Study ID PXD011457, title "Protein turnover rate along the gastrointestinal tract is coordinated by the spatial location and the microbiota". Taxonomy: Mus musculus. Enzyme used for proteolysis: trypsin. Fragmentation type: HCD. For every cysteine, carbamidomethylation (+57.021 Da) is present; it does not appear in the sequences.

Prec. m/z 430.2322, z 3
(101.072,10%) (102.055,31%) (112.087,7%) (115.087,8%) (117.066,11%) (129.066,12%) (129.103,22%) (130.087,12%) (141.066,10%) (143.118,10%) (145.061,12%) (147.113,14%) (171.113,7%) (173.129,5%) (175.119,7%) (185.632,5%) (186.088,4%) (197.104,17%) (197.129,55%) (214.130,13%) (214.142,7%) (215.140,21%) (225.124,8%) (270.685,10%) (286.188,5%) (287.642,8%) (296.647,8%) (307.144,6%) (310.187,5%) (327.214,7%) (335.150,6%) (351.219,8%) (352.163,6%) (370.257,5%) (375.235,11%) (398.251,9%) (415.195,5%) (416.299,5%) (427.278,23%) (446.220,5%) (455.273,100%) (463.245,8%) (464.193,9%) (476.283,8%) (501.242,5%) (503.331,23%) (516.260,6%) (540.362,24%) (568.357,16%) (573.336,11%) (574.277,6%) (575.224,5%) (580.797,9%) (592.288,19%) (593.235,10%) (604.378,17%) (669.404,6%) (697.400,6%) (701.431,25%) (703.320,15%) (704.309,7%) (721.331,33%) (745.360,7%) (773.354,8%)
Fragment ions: 147.11 [y1 +K]; 307.14 [y2 +C]; 463.25 [y3 +R]; 592.29 [y4 +E]; 296.65 [y4++]; 721.33 [y5 +E]; 446.22 [y7++ +GI]; 214.13 [b2 +GR]; 327.21 [b3 +L]; 398.25 [b4 +A]; 455.27 [b5 +G]; 568.36 [b6 +I]; 697.40 [b7 +E]; 129.10 [y1-H2O]; 130.09 [y1-NH3]; 574.28 [y4-H2O]; 287.64 [y4-H2O++]; 703.32 [y5-H2O]; 704.31 [y5-NH3]; 352.16 [y5-H2O++]; 197.10 [b2-NH3]; 310.19 [b3-NH3]; 370.26 [a4]; 427.28 [a5]; 540.36 [a6]; 669.40 [a7]; 415.20 [internal EER]; 575.22 [internal EERC]; 102.06 [immonium E]; 112.09 [immonium R-NH3]
Peptide matches:
1. GRLAGIEERCK, near certain, 99%
Elemental formula: C52H93N19O17S
Calculated mass: 1287.6718 Da
Explained intensity: 54%
Bonds covered: 9 of 10
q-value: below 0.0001
Organism: Mus musculus
Measured neutral mass: 1287.675 Da